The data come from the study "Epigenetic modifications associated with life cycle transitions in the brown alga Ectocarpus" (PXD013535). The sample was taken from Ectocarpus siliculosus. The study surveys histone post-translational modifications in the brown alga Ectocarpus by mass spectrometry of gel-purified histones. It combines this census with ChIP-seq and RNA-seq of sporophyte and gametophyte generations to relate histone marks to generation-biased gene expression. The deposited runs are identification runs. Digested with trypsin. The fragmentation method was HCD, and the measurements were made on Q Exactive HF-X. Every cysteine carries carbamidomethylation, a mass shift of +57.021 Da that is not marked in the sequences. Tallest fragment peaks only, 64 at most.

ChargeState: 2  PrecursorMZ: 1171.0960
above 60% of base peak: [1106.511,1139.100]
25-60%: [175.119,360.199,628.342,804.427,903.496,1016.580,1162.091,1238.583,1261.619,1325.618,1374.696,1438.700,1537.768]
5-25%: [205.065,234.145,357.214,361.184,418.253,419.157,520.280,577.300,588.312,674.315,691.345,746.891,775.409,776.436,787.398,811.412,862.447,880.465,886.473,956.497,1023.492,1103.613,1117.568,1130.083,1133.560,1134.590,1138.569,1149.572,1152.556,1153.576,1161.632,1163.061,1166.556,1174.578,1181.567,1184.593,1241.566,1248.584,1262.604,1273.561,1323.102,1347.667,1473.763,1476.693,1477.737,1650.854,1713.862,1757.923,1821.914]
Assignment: KDLYGNIVLSGGTTM(+15.99)FPGIGER (high)
Calculated monoisotopic mass: 2340.1784 Da
Precursor error: -0.4 ppm
Matched intensity: 62%
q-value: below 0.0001
What each peak is:
1139.100 p-CH4SO^2+
1438.700 y14
1325.618 y13
1537.768 y15
1162.091 p-H2O^2+
628.342 y6
804.427 b7
175.119 y1
903.496 b8
1238.583 y12
1374.696 y14-CH4SO
1016.580 b9
1261.619 y13-CH4SO
1473.763 y15-CH4SO
361.184 y3
775.409 y7
1821.914 y18
674.315 b6-NH3
787.398 b7-NH3
776.436 a7
520.280 b4
1650.854 y16
691.345 b6
886.473 b8-NH3
1103.613 b10
357.214 b3
1181.567 y11
1117.568 y11-CH4SO
577.300 b5
1713.862 b16
1757.923 y18-CH4SO
1023.492 y9